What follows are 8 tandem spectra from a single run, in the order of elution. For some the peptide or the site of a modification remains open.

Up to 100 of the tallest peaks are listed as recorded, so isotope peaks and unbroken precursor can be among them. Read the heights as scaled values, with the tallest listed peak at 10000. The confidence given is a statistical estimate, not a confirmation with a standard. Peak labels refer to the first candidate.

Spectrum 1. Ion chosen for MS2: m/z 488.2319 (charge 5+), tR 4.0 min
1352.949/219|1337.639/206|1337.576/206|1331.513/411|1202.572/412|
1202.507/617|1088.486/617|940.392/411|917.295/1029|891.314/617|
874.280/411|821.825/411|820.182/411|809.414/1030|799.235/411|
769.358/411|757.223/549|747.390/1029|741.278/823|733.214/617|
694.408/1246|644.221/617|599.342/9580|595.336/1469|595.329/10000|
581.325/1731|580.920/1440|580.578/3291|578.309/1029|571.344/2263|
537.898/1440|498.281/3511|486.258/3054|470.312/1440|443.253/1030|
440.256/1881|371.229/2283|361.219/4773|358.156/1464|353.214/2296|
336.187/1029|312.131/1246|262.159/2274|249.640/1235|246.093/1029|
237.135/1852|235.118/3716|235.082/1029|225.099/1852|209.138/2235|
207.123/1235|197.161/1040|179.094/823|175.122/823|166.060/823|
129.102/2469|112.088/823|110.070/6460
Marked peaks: imm H at 110.070, imm R-NH3 at 112.088, y1 at 175.122, int(HV-CO) at 209.138, int(SH) at 225.099, b4-NH3^2 at 235.118, int(HV) at 237.135, y4^2 at 249.640, int(SSH) at 312.131, b3-H2O at 353.214, y3 at 361.219, b3 at 371.229, b4 at 486.258, y4 at 498.281, a5 at 571.344, y5-NH3 at 578.309, y13^3 at 580.578, b5-H2O at 581.325, y5 at 595.329, b5 at 599.342, y6 at 694.408, y7 at 809.414, y12^2 at 821.825, b17^2 at 1088.486
Likeliest peptide: KLEDIVPSSHNC(gsh)DVPHVSR
Match probability: 85%
Also possible: another sequence or form, probability 15%
Order taken from the database: K1-E3, S8-C12

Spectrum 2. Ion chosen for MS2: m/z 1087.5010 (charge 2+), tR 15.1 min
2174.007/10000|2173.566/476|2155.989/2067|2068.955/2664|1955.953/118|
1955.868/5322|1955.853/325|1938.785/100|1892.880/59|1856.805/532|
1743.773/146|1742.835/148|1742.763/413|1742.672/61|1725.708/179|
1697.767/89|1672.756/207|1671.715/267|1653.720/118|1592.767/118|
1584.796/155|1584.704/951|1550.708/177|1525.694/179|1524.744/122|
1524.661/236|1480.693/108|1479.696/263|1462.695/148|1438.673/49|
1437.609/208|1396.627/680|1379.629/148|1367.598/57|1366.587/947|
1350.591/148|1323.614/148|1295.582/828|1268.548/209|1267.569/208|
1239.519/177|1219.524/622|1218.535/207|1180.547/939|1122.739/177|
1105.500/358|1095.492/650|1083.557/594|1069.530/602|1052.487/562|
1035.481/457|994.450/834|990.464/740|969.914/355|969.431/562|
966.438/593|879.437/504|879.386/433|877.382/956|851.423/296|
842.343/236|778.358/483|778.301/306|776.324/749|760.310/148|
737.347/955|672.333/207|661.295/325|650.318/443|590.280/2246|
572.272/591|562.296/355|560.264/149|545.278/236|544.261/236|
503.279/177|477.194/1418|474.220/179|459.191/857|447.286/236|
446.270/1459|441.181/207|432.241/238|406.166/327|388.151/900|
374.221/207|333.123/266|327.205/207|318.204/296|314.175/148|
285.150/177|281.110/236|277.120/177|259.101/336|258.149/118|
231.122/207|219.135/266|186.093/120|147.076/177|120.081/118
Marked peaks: imm F at 120.081, y2 at 219.135, b2 at 277.120, y3 at 318.204, int(NVI) at 327.205, int(M(ox)AN) at 333.123, b3-H2O at 388.151, b3 at 406.166, y4 at 432.241, b4-H2O at 459.191, b4 at 477.194, y5 at 503.279, b5-H2O at 572.272, b5 at 590.280, y6 at 650.318, b6 at 737.347, y8 at 879.437, b8 at 966.438, y9 at 994.450, y10 at 1095.492, b10 at 1180.547, b11 at 1295.582, y12 at 1323.614, b12 at 1396.627, b13 at 1524.661, y14 at 1584.704, b14-H2O at 1653.720, b14 at 1671.715, b15-NH3 at 1725.708, b15 at 1742.763, b15 M+1 at 1743.773, b16 at 1856.805, b17 at 1955.868, b18 at 2068.955, p at 2174.007
Likeliest peptide: EFEAIFNDLTDTQM(ox)ANVIS
Match probability: 99%
Also possible: none in contention
Order taken from the database: E1-F2

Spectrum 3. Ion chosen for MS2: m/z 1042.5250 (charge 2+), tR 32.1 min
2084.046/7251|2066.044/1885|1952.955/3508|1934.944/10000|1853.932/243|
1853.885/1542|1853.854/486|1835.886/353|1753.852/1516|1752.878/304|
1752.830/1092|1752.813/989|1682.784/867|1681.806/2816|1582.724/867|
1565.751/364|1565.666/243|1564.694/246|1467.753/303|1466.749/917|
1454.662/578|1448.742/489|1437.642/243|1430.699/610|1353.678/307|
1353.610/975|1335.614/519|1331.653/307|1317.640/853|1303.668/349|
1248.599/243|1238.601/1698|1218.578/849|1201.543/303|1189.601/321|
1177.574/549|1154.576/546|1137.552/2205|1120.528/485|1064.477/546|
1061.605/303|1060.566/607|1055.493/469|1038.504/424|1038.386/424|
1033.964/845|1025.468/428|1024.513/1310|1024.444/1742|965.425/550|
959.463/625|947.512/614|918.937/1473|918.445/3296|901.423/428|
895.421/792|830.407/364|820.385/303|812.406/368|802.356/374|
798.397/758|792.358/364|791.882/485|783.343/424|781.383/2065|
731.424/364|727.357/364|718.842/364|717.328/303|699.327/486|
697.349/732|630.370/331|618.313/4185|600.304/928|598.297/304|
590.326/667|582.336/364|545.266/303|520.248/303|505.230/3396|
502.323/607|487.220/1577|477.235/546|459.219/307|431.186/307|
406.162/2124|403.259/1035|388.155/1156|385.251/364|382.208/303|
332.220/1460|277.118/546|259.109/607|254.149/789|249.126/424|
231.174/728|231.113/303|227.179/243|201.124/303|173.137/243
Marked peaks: int(TV) at 201.124, y2 at 231.174, a2 at 249.126, b2-H2O at 259.109, b2 at 277.118, y3 at 332.220, y4-H2O at 385.251, b3-H2O at 388.155, y4 at 403.259, b3 at 406.162, a4 at 477.235, b4-H2O at 487.220, y5 at 502.323, b4 at 505.230, b5-H2O at 600.304, b5 at 618.313, y6 at 630.370, y7 at 731.424, b6 at 781.383, b7 at 895.421, y9 at 947.512, b8 at 1024.444, b9-NH3 at 1120.528, b9 at 1137.552, b10 at 1238.601, y12 at 1303.668, b11-H2O at 1335.614, b11 at 1353.610, b12-NH3 at 1437.642, y13-H2O at 1448.742, b12 at 1454.662, y13 at 1466.749, y13 M+1 at 1467.753, b13-H2O at 1564.694, b13 at 1582.724, b14 at 1681.806, b15 at 1752.830, b16-H2O at 1835.886, b16 at 1853.885, b17-H2O at 1934.944, b17 at 1952.955, p at 2084.046
Likeliest peptide: EFEVIYNELTDTQVATVI
Match probability: 99%
Also possible: none in contention
Order taken from the database: E1-F2

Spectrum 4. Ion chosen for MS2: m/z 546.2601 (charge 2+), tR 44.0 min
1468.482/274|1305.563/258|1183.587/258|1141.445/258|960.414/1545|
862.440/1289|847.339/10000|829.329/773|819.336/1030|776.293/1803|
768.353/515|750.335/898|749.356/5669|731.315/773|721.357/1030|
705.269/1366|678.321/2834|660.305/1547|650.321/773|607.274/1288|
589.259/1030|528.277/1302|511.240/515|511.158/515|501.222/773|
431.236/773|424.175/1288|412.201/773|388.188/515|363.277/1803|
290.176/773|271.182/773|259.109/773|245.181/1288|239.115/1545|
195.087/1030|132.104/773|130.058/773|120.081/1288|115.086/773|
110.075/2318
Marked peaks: y1 at 132.104, b2 at 239.115, y2 at 245.181, b8^2 at 424.175, b6-H3PO4 at 607.274, b7-H3PO4 at 678.321, b6 at 705.269, b8-H3PO4 at 749.356, b7 at 776.293, b8-H2O at 829.329, b8 at 847.339, b9-H3PO4 at 862.440, b9 at 960.414
Likeliest peptide: HTLS(ph)ADAAIL
Match probability: 98%
Also possible: none in contention
Order taken from the database: H1-T2, L3-D6

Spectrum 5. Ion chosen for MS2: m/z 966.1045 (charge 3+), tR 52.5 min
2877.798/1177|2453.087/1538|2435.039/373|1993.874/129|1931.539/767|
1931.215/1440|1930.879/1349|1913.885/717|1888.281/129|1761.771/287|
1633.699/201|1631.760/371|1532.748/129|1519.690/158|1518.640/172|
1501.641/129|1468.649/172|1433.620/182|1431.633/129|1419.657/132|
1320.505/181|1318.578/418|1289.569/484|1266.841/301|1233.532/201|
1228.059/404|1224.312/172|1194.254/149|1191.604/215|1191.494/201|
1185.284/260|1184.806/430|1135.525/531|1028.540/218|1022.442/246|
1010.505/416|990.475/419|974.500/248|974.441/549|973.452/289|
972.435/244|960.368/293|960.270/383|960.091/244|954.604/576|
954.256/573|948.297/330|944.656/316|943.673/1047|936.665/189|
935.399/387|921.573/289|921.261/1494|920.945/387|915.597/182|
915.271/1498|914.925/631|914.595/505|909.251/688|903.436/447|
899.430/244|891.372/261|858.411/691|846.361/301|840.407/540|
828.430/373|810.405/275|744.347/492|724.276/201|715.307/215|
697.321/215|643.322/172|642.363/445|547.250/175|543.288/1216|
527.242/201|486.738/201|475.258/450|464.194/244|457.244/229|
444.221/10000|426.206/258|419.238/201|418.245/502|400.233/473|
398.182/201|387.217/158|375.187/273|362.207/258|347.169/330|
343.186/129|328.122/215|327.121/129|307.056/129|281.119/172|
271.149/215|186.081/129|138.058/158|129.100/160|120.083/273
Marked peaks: y3 at 347.169, y4-H2O at 426.206, y4 at 444.221, y9-H2O^2 at 486.738, y5 at 543.288, y6 at 642.363, p-H2O^3 at 960.091, y9-NH3 at 973.452, y9 at 990.475, y13 at 1433.620, b23-H2O at 2435.039, b23 at 2453.087
Likeliest peptide: TTDC(cam)TGGILSIQTDQGEEANM(diox)VVPGDR
Match probability: 40%
Also possible: another sequence or form, probability 60%

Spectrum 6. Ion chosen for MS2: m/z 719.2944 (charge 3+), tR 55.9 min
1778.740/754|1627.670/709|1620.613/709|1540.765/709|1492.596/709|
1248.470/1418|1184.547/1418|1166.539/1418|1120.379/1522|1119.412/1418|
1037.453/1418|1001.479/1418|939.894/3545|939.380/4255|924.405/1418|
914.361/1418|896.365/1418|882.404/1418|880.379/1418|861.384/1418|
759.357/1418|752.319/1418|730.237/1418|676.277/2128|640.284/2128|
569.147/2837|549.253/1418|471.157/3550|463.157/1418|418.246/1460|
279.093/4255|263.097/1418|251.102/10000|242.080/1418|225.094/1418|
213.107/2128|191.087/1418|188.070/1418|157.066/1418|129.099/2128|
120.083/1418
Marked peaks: imm F at 120.083, a2 at 251.102, b2 at 279.093, b11^2 at 640.284, y3 at 730.237, y13^2 at 939.380, b9 at 1037.453, y6 at 1119.412, y7 at 1248.470
Likeliest peptide: DYSDGELKEELFC(gsh)M(ox)R
Match probability: 25%
Also possible: another sequence or form, probability 75%

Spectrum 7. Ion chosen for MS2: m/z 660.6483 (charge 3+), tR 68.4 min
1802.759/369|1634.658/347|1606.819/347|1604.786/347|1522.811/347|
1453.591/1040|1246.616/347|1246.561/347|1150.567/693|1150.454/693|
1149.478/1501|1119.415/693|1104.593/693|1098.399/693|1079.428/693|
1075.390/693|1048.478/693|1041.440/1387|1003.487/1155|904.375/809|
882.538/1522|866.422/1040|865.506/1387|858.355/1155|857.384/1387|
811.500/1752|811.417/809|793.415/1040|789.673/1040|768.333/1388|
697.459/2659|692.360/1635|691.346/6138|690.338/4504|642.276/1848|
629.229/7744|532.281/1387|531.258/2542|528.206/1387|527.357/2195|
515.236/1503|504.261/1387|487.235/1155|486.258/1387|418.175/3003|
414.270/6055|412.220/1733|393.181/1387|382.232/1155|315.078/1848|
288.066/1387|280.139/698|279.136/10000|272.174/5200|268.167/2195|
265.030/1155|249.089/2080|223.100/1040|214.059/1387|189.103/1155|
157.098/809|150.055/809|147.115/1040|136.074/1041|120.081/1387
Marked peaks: y1 at 147.115, b2 at 249.089, y4 at 414.270, y5 at 527.357, y7 at 697.459, y8 at 811.500, y9-NH3 at 865.506, y14^2 at 866.422, y9 at 882.538, b7 at 1098.399, b11 at 1453.591
Likeliest peptide: TM(ox)VDC(gsh)LNANGILPGIK
Match probability: 20%
Also possible: TM(ox)VDC(gsh)LNANGIIPGIK, probability 20%; another sequence or form, probability 60%

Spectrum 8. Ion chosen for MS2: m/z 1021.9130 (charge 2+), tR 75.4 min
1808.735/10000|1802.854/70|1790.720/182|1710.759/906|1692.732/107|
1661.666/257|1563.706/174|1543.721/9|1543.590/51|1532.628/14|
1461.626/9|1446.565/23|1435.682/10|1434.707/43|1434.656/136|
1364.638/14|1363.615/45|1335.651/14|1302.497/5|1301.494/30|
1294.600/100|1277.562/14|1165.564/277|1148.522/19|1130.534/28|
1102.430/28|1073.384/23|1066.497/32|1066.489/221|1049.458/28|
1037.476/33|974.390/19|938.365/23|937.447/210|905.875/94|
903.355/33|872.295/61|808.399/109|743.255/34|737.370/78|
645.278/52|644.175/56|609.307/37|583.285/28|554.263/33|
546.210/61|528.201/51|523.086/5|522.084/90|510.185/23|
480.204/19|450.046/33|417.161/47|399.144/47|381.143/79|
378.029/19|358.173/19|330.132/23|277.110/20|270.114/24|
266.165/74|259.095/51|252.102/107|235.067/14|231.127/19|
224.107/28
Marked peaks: no ion series assigned
Likeliest peptide: unknown

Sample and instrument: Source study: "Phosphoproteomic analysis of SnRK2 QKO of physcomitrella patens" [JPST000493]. The study looks for phosphoproteins that act downstream of SnRK2 protein kinases in abscisic acid (ABA) signalling in the moss Physcomitrella patens. Phosphoproteomes of a SnRK2 quadruple knockout mutant were measured by label-free LC-MS/MS, presumably alongside wild type. Experimental condition: organism: Physcomitrella patens. The protease used was trypsin. Instrument: TripleTOF 5600.